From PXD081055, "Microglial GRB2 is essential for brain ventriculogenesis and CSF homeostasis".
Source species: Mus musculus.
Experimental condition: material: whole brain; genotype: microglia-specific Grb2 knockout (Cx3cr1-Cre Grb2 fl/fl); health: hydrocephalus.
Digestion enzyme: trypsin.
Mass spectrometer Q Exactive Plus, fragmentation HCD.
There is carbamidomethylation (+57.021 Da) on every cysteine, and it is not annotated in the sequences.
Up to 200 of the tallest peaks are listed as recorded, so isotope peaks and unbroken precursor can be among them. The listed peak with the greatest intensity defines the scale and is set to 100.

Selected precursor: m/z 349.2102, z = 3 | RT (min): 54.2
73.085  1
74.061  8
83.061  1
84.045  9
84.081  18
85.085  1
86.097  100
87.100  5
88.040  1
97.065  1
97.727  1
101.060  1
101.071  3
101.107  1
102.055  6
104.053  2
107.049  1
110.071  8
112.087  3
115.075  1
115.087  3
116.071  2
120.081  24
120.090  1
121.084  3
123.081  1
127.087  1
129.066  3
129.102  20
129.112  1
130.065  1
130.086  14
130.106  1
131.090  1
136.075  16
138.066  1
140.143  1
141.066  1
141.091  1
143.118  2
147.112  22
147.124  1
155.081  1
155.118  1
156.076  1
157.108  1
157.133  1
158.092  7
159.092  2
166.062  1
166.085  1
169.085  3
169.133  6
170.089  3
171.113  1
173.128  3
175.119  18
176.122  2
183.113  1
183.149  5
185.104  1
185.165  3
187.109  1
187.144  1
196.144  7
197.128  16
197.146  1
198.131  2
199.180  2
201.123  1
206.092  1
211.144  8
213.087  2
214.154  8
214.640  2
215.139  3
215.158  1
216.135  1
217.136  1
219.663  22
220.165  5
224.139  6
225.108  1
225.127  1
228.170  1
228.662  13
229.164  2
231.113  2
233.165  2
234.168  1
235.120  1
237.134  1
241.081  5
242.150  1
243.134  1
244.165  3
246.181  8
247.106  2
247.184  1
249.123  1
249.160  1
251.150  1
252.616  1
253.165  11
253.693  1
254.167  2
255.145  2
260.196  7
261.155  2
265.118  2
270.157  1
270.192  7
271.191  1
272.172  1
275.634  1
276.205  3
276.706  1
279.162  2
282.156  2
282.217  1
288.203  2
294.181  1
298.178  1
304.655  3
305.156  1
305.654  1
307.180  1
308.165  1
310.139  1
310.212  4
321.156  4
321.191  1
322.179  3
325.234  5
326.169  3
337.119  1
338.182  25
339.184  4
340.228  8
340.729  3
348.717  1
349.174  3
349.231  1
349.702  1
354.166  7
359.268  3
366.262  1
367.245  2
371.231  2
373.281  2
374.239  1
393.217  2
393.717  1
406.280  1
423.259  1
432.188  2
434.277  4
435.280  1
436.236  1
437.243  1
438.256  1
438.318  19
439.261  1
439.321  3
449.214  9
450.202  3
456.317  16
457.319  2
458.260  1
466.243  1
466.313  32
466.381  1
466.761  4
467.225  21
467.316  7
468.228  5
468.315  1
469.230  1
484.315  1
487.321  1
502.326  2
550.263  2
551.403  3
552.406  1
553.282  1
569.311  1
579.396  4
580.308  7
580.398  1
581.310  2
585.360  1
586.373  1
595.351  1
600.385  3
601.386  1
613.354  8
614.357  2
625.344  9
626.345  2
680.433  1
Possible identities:
  IRPVLEYR - very high, 99%
Modified residues: none
Precursor error: +0.7 ppm
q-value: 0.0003
Protein: Cap-specific mRNA (nucleoside-2'-O-)-methyltransferase 1 (Cmtr1, Q9DBC3)
Observed mass: 1044.609 Da
Residues whose order the peaks leave open: I1-R2
Assignments:
175.119: y1
338.182: y2
467.225: y3
580.308: y4
270.192: b2
367.245: b3
466.313: b4
579.396: b5
157.108: y1-H2O
158.092: y1-NH3
321.156: y2-NH3
449.214: y3-H2O
450.202: y3-NH3
225.108: y3-H2O 2+
458.260: y7-NH3 2+
253.165: b2-NH3
127.087: b2-NH3 2+
438.318: a4
551.403: a5
310.212: internal PVL
84.045: immonium E-H2O
86.097: immonium L/I
102.055: immonium E
112.087: immonium R-NH3
129.112: immonium R
136.075: immonium Y
87.100: immonium L/I 13C
176.122: y1 13C
254.167: b2-NH3 13C
339.184: y2 13C
439.321: a4 13C
468.228: y3 13C
469.230: y3 13C2
552.406: a5 13C
580.398: b5 13C
581.310: y4 13C